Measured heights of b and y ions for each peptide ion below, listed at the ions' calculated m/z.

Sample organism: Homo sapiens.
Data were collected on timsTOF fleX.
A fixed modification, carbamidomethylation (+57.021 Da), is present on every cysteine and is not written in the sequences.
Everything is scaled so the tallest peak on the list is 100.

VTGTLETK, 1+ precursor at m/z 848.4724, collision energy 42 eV
248.1605 100 y2
359.1925 90 b4
377.2031 90 y3
601.3192 54 b6
648.3563 45 y6
702.3668 62 b7
749.4040 44 y7

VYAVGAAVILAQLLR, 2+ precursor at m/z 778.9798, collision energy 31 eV
433.2445 100 b4
490.2660 63 b5
632.3402 79 b7
713.4669 13 y6
731.4086 76 b8
826.5509 63 y7
925.6193 87 y8
1067.6935 13 y10
1294.8206 26 y13

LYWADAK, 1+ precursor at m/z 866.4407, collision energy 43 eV
404.2140 57 y4
463.2340 100 b3
534.2711 100 b4
590.2933 92 y5
649.2980 57 b5
720.3351 55 b6

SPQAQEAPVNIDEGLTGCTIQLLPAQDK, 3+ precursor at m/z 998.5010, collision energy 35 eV
558.2882 72 y5
641.2889 78 b6
671.3723 79 y6
672.3530 44 y12++
712.3260 52 b7
722.8768 52 y13++
784.4564 100 y7
872.4509 48 y16++
908.4472 73 b9
912.5149 75 y8
1126.6466 9 y10
1135.5742 39 b11
1250.6012 42 b12
1444.7465 13 y13

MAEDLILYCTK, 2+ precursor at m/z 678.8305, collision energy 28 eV
332.1275 38 b3
408.1911 51 y3
447.1544 36 b4
560.2385 90 b5
571.2545 70 y4
673.3225 35 b6
684.3385 100 y5
786.4066 36 b7
797.4226 57 y6
910.5067 27 y7
949.4699 39 b8
1025.5336 16 y8
1154.5762 30 y9
1225.6133 24 y10

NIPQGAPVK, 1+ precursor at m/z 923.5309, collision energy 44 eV
343.2340 60 y3
453.2456 81 b4
581.3042 74 b6
599.3511 69 y6
696.4039 100 y7

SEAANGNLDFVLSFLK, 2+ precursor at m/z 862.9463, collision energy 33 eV
288.1190 83 b3
359.1561 58 b4
407.2653 51 y3
473.1991 56 b5
494.2973 100 y4
607.3813 41 y5
644.2634 41 b7
706.4498 41 y6
757.3475 50 b8
853.5182 42 y7
872.3745 28 b9
968.5452 44 y8
1081.6292 40 y9
1118.5112 51 b11
1195.6721 34 y10
1231.5953 24 b12
1252.6936 34 y11
1318.6273 36 b13
1366.7366 31 y12
1508.8108 46 y14

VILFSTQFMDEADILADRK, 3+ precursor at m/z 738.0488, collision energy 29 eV
213.1598 35 b2
326.2438 45 b3
473.3122 61 b4
489.2780 35 y4
560.3442 24 b5
602.3621 24 y5
638.8137 33 y11++
661.3920 32 b6
712.3480 53 y12++
715.4461 41 y6
776.3772 20 y13++
826.9011 29 y14++
870.4171 37 y15++
901.5101 21 y8
943.9513 39 y16++
1000.4933 100 y17++
1030.5527 19 y9
1067.5594 25 b9
1145.5797 20 y10

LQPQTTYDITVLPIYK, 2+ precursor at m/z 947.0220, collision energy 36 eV
242.1499 37 b2
339.2027 54 b3
423.2602 32 y3
467.2613 43 b4
520.3130 100 y4
568.3090 36 b5
633.3970 59 y5
669.3566 39 b6
732.4655 32 y6
832.4199 24 b7
833.5131 48 y7
946.5972 25 y8
947.4469 69 b8
1060.5310 33 b9
1061.6241 22 y9
1161.5786 19 b10
1224.6875 28 y10
1260.6471 18 b11
1325.7351 5 y11
1373.7311 25 b12
1426.7828 35 y12
1583.8679 5 b14
1651.8942 5 y14

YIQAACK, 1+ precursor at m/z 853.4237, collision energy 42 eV
277.1547 13 b2
307.1435 52 y2
378.1806 69 y3
405.2133 63 b3
449.2177 100 y4
547.2875 69 b5
577.2762 68 y5
690.3604 29 y6
707.3181 43 b6

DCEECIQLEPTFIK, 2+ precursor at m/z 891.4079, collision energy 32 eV
260.1969 55 y2
276.0649 46 b2
405.1075 43 b3
407.2653 19 y3
534.1500 34 b4
605.3657 100 y5
694.1807 40 b5
734.4083 38 y6
807.2648 14 b6
847.4924 22 y7
935.3234 18 b7
975.5510 41 y8
1048.4073 22 b8
1088.6350 11 y9
1177.4500 16 b9
1248.6656 37 y10
1522.6189 31 b12
1635.7029 30 b13

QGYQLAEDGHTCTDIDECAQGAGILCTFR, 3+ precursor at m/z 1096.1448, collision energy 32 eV
477.2092 72 b4
561.7899 100 y10++
590.2933 49 b5
696.3497 40 y5
809.4338 43 y6
866.4553 45 y7
994.5139 35 y9
1122.5724 83 y10

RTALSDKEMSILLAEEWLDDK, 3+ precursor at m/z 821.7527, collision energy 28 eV
503.2298 100 y8++
559.7719 84 y9++
560.2768 94 b10++
616.3139 71 y10++
616.8188 65 b11++
673.3608 69 b12++
1068.0325 51 y18++
1101.5592 27 b19++
1118.5364 61 y9
1119.5463 32 b10
1231.6205 33 y10
1232.6304 10 b11
1345.7144 26 b12

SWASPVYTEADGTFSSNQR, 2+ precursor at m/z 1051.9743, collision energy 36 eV
345.1557 41 b3
417.2205 63 y3
432.1878 100 b4
504.2525 27 y4
591.2845 49 y5
628.3090 99 b6
738.3529 50 y6
791.3723 19 b7
839.4006 50 y7
892.4199 38 b8
896.4221 26 y8
1011.4490 45 y9
1021.4625 34 b9
1082.4861 49 y10
1207.5266 23 b11
1211.5287 49 y11
1312.5764 37 y12
1365.5957 9 b13
1671.7609 41 y15